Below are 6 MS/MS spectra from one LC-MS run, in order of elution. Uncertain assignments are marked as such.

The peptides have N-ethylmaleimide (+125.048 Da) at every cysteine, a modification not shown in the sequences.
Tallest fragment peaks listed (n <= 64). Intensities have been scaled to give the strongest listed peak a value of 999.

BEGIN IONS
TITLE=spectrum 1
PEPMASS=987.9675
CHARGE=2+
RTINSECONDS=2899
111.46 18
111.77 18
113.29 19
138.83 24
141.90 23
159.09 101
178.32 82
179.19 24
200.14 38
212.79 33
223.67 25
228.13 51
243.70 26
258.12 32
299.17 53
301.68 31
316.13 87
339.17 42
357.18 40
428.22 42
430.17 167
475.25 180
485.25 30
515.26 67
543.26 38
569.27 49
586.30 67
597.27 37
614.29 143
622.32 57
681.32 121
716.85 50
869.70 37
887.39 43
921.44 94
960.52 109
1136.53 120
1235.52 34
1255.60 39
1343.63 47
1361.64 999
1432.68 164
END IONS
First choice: WENLAPQSQGGGQFPSSGK - 90%
Calculated monoisotopic mass: 1973.9232 Da | Share of listed intensity explained: 76% | Termini: one end was not made by the enzyme
Annotation: 1361.64 -> y(14), 475.25 -> y(5), 430.17 -> b(3), 1432.68 -> y(15), 614.29 -> b(5), 681.32 -> y(14)^2+, 1136.53 -> y(12), 159.09 -> W immonium, 921.44 -> y(10), 316.13 -> b(2), 515.26 -> a(4), 622.32 -> y(6), 299.17 -> internal NLA, 228.13 -> internal NL, 716.85 -> y(15)^2+, 1343.63 -> y(14)-18, 339.17 -> internal ENL-18, 357.18 -> internal ENL, 543.26 -> b(4), 200.14 -> internal NL-28

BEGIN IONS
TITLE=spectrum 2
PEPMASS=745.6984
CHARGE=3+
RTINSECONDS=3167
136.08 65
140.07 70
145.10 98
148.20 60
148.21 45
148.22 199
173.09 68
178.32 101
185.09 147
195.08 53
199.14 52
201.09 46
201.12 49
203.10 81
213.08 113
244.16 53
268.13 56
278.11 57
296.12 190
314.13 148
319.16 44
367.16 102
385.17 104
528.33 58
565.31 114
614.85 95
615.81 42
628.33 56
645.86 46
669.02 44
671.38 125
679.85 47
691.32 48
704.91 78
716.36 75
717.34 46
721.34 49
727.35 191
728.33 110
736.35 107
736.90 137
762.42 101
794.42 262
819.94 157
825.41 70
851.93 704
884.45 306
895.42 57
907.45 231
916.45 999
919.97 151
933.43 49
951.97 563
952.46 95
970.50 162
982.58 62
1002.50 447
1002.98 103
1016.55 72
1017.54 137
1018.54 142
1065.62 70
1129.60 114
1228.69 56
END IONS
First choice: ETTAEDDMLVM[Oxidation]QNLVQRPK at M+1 - 99%
Calculated monoisotopic mass: 2233.0719 Da | Share of listed intensity explained: 66%
Annotation: 916.45 -> y(15)^2+, 851.93 -> y(14)^2+, 951.97 -> y(16)^2+, 1002.50 -> y(17)^2+, 884.45 -> y(15)-64^2+, 794.42 -> y(13)^2+, 907.45 -> y(15)-18^2+, 970.50 -> y(17)-64^2+, 819.94 -> y(14)-64^2+, 919.97 -> y(16)-64^2+, 314.13 -> b(3)-18, 736.90 -> y(12)^2+, 671.38 -> y(11)^2+, 565.31 -> y(9)^2+, 1129.60 -> y(9), 213.08 -> b(2)-18, 385.17 -> b(4)-18, 762.42 -> y(13)-64^2+, 145.10 -> internal TA-28, 614.85 -> y(10)^2+, 203.10 -> a(2), 704.91 -> y(12)-64^2+, 1065.62 -> y(9)-64, 173.09 -> internal TA, 982.58 -> y(8), 528.33 -> y(4), 1228.69 -> y(10), 244.16 -> y(2), 201.09 -> internal AE

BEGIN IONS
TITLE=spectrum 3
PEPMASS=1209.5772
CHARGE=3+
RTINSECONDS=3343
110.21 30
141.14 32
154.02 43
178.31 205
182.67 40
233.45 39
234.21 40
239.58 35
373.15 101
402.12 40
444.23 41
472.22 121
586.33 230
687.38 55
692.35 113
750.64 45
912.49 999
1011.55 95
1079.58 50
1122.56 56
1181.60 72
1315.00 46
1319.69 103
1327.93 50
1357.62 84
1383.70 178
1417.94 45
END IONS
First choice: EEYQTALSNHLAETGGPSGAQTPM[Oxidation]QVPQTPSLNR at M+1 - 55%
Annotation: 912.49 -> y(8), 586.33 -> y(5), 1383.70 -> y(12), 472.22 -> internal PM[Oxidation]QV, 692.35 -> y(12)^2+, 373.15 -> internal PM[Oxidation]Q, 1011.55 -> y(9), 1357.62 -> b(12), 687.38 -> y(6)

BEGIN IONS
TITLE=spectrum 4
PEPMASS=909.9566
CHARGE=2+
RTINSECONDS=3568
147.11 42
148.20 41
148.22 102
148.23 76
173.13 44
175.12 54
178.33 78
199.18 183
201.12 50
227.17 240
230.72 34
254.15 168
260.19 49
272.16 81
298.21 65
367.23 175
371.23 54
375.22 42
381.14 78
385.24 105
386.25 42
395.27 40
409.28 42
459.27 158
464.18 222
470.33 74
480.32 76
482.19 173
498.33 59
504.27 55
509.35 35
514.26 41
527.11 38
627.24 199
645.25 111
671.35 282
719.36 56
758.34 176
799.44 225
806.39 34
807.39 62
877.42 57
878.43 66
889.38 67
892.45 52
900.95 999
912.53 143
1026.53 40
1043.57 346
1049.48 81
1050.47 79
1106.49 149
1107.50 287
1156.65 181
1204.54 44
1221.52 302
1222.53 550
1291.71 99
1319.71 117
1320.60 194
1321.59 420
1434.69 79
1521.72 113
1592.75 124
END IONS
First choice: LLASLVDGGDASSQEDIK at M+1 - 99%
Calculated monoisotopic mass: 1816.9054 Da | Share of listed intensity explained: 54% | Source protein: BY PROTMAP: gi|647398251|emb|CDR41975.1| RHTO0S06e08416g2_1 [Rhodosporidium toruloides] (FGENESH: predicted gene_3.517, A0A0K3CCC4)
Annotation: 900.95 -> parent-17^2+, 1222.53 -> y(12) M+1, 1321.59 -> y(13) M+1, 1221.52 -> y(12), 1107.50 -> y(11) M+1, 227.17 -> b(2), 1320.60 -> y(13), 199.18 -> a(2), 367.23 -> b(4)-18, 254.15 -> internal LAS-18, 1106.49 -> y(11), 385.24 -> b(4), 1049.48 -> y(10), 272.16 -> internal LAS, 480.32 -> b(5)-18, 470.33 -> a(5), 298.21 -> b(3), 807.39 -> y(7) M+1, 498.33 -> b(5), 877.42 -> y(8), 719.36 -> y(6), 504.27 -> y(4), 371.23 -> internal ASLV, 260.19 -> y(2), 375.22 -> y(3), 147.11 -> y(1), 806.39 -> y(7)

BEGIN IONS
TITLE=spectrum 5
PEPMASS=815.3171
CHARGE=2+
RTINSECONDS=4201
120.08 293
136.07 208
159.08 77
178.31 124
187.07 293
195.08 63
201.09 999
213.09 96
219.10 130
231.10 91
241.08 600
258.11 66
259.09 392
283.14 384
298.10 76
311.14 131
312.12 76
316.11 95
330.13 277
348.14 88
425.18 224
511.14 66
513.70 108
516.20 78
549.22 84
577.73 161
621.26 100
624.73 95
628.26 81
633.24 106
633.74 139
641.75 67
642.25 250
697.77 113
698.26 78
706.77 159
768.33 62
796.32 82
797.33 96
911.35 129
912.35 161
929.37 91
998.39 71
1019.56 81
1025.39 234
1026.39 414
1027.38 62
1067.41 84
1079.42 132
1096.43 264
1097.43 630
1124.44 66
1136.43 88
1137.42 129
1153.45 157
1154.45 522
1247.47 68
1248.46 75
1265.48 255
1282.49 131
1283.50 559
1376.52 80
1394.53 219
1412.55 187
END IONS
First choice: FYNLSFDNAGEEEA + an aluminium ion in place of three protons (+23.958 Da) (site open) - 90%
Source protein: 60S ribosomal protein l22 (FGENESH: predicted gene_7.402, A0A0K3CLS2)
Annotation: 201.09 -> y(2)-18, 283.14 -> a(2), 120.08 -> F immonium, 330.13 -> y(3)-18, 1096.43 -> b(9), 1265.48 -> b(11)-17, 1025.39 -> b(8), 425.18 -> b(3), 1394.53 -> b(12)-17, 136.07 -> Y immonium, 1153.45 -> b(10), 311.14 -> b(2), 1282.49 -> b(11), 219.10 -> y(2), 911.35 -> b(7), 316.11 -> internal GEE, 348.14 -> y(3), 1136.43 -> b(10)-17, 516.20 -> y(5)-18, 298.10 -> internal GEE-18, 258.11 -> internal AGE

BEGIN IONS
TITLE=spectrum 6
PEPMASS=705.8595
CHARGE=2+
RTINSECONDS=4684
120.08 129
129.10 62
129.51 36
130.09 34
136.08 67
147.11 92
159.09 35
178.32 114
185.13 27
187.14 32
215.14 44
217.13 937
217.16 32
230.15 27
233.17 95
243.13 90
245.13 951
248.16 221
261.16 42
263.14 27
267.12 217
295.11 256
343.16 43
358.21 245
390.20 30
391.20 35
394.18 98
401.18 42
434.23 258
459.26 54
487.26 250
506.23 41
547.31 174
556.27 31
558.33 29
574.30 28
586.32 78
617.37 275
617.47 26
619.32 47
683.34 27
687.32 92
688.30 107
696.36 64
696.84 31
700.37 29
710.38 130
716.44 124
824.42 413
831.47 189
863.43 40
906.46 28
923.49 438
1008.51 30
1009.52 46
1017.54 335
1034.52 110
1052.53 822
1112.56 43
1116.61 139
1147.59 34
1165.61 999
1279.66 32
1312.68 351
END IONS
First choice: MYVWDVPPYIK - 99%
Calculated monoisotopic mass: 1409.7053 Da | Share of listed intensity explained: 20% | Source protein: Putative WD-repeat protein (FGENESH: predicted gene_6.534, A0A0K3CKL5)
Annotation: 1017.54 -> y(8), 617.37 -> y(5), 295.11 -> b(2), 267.12 -> a(2), 831.47 -> y(7), 1116.61 -> y(9), 716.44 -> y(6), 394.18 -> b(3), 147.11 -> y(1), 136.08 -> Y immonium, 129.10 -> y(1)-18, 159.09 -> W immonium, 130.09 -> y(1)-17, 1279.66 -> y(10)

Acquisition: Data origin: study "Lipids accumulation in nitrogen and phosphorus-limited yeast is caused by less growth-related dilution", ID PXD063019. The study covers Yarrowia lipolytica and Rhodotorula toruloides. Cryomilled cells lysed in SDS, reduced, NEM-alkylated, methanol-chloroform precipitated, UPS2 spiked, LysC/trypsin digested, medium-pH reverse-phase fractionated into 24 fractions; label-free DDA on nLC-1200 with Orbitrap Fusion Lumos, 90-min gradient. The sample: strain: IFO0880; material: cells; method: label-free data-dependent acquisition, Orbitrap Fusion Lumos. Protein digestion was performed with trypsin. Fragment ions were generated by HCD.